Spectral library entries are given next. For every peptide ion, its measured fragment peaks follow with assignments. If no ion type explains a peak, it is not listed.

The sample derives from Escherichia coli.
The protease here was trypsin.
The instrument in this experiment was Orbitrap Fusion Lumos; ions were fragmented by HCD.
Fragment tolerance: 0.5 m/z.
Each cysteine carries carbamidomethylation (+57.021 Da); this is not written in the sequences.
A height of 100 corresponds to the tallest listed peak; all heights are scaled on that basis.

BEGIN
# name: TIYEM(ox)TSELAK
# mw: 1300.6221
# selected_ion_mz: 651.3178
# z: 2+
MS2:
129.13	18 (y1-H2O)
136.08	31 (imm(Y))
147.12	17 (y1)
187.12	100 (a2)
200.12	16 (y2-H2O)
215.21	21 (b2)
218.17	8 (y2)
265.12	11 (y5-H2O^2)
331.23	7 (y3)
360.16	5 (b3-H2O)
547.26	9 (y5)
648.25	8 (y6)
795.35	9 (y7)
796.42	5 (y7 isotope)
924.42	7 (y8)
925.38	4 (y8 isotope)
1087.50	9 (y9)
1088.41	5 (y9 isotope)
END
Confidence: confident

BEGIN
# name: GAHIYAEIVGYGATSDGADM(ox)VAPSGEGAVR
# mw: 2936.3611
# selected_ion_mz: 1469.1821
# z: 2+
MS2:
110.19	12 (imm(H))
136.10	6 (imm(Y))
175.20	12 (y1)
248.14	25 (b3-H2O)
266.09	100 (b3)
351.22	21 (a4)
379.20	53 (b4)
380.28	18 (b4 isotope)
402.30	15 (y4)
514.28	10 (a5 or y5-NH3)
531.34	6 (y5)
542.28	20 (b5)
585.36	5 (a6)
588.31	8 (y6)
613.27	26 (b6)
675.31	5 (y7)
714.33	9 (a7)
742.32	38 (b7)
743.28	22 (b7 isotope)
755.27	5 (y8-NH3)
772.36	29 (y8)
773.31	15 (y8 isotope)
826.34	6 (y9-NH3)
827.45	9 (a8)
843.41	14 (y9)
855.44	20 (b8)
954.48	10 (b9)
1268.63	8 (b26^2)
END
Confidence: confident

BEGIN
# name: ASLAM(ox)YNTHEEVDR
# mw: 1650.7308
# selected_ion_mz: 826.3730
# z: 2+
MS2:
175.09	100 (y1)
254.17	84 (b3-H2O)
272.17	59 (b3)
343.19	38 (b4)
389.24	33 (y3)
518.26	52 (y4)
647.26	47 (y5)
784.37	59 (y6)
785.37	32 (y6 isotope)
885.39	45 (y7)
886.33	30 (y7 isotope)
999.41	62 (y8)
1000.40	46 (y8 isotope)
1162.49	56 (y9)
1163.46	44 (y9 isotope)
1245.46	40 (b11-H2O)
END
Confidence: confident

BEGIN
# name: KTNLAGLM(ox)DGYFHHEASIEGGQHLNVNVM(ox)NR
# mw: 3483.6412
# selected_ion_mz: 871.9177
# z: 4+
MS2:
110.18	89 (imm(H))
136.09	49 (imm(Y))
175.21	41 (y1)
230.14	33 (b2)
440.25	36 (b4-NH3)
500.37	36 (a5 or b10-H2O^2)
528.39	34 (b5)
585.32	56 (b6)
649.31	63 (y5)
650.23	34 (y5 isotope)
677.98	47 (y12^2)
748.36	47 (y6)
842.50	51 (y15^2)
845.51	51 (b8)
862.34	100 (y7)
942.57	33 (y17^2)
960.43	40 (b9)
975.44	57 (y8)
976.45	44 (y8 isotope)
1011.45	56 (y18^2)
END
Confidence: confident